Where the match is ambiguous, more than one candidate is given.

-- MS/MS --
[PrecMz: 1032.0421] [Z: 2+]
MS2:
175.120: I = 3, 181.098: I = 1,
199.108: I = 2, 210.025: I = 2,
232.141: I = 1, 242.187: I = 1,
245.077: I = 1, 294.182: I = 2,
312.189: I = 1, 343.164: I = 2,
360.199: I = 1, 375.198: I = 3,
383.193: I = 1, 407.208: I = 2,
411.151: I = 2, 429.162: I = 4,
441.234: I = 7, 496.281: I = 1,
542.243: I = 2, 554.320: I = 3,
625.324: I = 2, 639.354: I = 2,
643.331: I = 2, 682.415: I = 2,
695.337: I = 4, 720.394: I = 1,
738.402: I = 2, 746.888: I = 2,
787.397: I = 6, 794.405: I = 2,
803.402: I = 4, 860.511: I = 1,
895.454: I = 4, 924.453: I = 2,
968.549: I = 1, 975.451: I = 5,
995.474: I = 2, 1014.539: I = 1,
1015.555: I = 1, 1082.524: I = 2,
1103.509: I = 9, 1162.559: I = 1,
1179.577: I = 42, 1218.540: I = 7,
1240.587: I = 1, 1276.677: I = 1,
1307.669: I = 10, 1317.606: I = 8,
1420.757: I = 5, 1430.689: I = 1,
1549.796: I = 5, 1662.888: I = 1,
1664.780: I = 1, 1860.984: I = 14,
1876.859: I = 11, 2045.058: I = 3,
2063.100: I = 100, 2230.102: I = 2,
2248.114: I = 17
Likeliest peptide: TTPTIELKPSAHPLSDAER, very strong, 99%
PTMs: none; Molecular formula: C89H147N25O31; Monoisotopic mass: 2062.0695 Da; Matched intensity: 35%; Cleavages seen: 11 of 18; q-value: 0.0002; Protein match: Branched-chain-amino-acid aminotransferase (ilvE, A0ABY3YZ66); Location: 2-20; Species: Streptomyces rimosus; Order not fixed by the main ion series: P3-T4, S10-A11, P13-D16, A17-E18
Fragment assignments: {"175.120": "y1", "375.198": "y3", "383.193": "b4-18", "441.234": "PTIE internal", "496.281": "b5-18", "554.320": "PTIEL internal", "625.324": "b6-18", "643.331": "b6", "682.415": "PTIELK internal", "738.402": "b7-18", "787.397": "y7", "924.453": "y8", "1082.524": "y10", "1162.559": "y11-17", "1179.577": "y11", "1276.677": "b12", "1307.669": "y12", "1420.757": "y13", "1549.796": "y14", "1662.888": "y15", "1860.984": "y17"}

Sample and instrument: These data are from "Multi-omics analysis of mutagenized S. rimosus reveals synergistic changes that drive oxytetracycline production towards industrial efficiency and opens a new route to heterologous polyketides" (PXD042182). The biological material was derived from Streptomyces rimosus subsp. rimosus. Sample conditions: material: cells. Proteolysis was carried out with trypsin. Instrument = Q Exactive HF. Charge deconvolution was applied to those fragments whose charge was readable.